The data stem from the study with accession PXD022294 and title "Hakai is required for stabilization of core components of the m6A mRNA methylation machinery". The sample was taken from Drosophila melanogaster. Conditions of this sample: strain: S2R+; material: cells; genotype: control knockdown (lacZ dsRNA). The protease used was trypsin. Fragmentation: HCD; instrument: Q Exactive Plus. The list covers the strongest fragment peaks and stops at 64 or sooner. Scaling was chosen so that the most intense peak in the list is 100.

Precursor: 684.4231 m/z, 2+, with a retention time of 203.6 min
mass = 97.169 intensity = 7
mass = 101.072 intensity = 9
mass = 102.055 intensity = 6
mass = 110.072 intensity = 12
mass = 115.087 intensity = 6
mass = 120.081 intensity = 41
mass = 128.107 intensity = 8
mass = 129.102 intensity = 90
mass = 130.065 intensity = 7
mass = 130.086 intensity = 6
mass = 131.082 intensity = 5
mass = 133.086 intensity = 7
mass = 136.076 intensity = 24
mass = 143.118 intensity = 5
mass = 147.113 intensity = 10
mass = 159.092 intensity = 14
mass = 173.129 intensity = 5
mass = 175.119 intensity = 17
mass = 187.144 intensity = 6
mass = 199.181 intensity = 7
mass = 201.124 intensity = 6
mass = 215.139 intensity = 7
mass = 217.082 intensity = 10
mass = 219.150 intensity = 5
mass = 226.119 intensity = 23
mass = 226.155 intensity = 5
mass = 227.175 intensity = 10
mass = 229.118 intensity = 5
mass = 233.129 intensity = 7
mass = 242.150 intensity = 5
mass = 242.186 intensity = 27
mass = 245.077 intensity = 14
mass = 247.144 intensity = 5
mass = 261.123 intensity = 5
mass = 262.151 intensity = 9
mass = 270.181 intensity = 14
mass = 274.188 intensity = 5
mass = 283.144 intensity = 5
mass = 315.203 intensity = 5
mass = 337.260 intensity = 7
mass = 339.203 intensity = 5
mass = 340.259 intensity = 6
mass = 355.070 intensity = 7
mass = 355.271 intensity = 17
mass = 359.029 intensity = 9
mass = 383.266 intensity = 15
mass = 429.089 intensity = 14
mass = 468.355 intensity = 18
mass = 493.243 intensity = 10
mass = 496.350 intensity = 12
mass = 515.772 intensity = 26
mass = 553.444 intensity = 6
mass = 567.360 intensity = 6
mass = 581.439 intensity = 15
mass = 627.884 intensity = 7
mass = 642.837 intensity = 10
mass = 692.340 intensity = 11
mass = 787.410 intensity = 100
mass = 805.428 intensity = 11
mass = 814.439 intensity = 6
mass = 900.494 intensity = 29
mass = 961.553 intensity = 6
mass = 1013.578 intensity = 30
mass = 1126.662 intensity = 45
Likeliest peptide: LKLLLPWLESR [99%]
PTMs: none | Molecular formula: C66H110N16O15 | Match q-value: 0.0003 | Protein: Clathrin heavy chain (Chc, P29742) | Precursor neutral mass: 1366.832 Da
Assigned peaks: 102.06 -> immonium E | 159.09 -> immonium W | 175.12 -> y1 | 242.19 -> b2 | 262.15 -> y2 | 337.26 -> b3-H2O | 340.26 -> int. LLL | 355.27 -> b3 | 468.36 -> b4 | 553.44 -> a5 | 581.44 -> b5 | 627.88 -> y10(2+) | 787.41 -> y6 | 900.49 -> y7 | 1013.58 -> y8 | 1126.66 -> y9